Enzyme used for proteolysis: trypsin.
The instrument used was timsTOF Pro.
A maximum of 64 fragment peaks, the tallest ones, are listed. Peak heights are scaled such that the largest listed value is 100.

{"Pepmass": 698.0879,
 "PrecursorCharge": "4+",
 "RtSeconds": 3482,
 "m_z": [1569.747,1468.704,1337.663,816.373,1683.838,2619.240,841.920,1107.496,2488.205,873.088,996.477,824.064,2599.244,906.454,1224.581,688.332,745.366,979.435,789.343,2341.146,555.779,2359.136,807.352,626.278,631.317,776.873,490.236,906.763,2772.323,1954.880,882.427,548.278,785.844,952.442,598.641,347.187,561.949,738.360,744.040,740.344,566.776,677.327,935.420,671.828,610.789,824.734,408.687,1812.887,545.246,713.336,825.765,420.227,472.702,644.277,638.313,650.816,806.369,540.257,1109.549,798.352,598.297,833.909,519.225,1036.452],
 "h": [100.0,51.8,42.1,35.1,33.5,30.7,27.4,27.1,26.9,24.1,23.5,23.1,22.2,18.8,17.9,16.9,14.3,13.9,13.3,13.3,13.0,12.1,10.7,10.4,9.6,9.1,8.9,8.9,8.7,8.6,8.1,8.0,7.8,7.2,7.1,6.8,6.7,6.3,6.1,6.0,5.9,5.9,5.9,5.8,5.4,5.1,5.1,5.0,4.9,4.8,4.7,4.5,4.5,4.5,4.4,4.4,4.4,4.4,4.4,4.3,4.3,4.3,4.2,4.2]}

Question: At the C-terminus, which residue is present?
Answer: Lysine (K).

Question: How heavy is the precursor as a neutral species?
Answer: Result 2788.322 Da; calc: (m/z − 1.00728) × 4.

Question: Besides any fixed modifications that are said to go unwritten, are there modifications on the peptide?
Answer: No, there is none to report.

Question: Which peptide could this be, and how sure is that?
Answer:
#1 ATEEEKQYQITMLDNLHNFHEAK 99%

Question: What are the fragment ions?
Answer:
347.19: y3
408.69: b7^2
420.23: internal-KQY
490.24: y12^3
545.25: b9-H2O^2
548.28: internal-KQYQ
610.79: b10^2
631.32: y5
744.04: y18^3
745.37: y6
776.87: y13-NH3^2
798.35: b7-H2O
816.37: b7
841.92: y14^2
873.09: y21^3
882.43: y7
906.76: y22^3
979.44: b8
1107.50: b9
1109.55: y9
1224.58: y10
1337.66: y11
1468.70: y12
1569.75: y13
2341.15: y19-H2O
2359.14: y19
2488.21: y20
2599.24: y21-H2O

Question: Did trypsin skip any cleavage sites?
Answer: Missed cleavages: 1; C-terminal to K6.

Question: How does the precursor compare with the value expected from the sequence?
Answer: The theoretical value, m/z 698.0854, yields a relative error of +3.5 ppm.

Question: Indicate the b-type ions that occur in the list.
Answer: b7, b8, b9 and b10.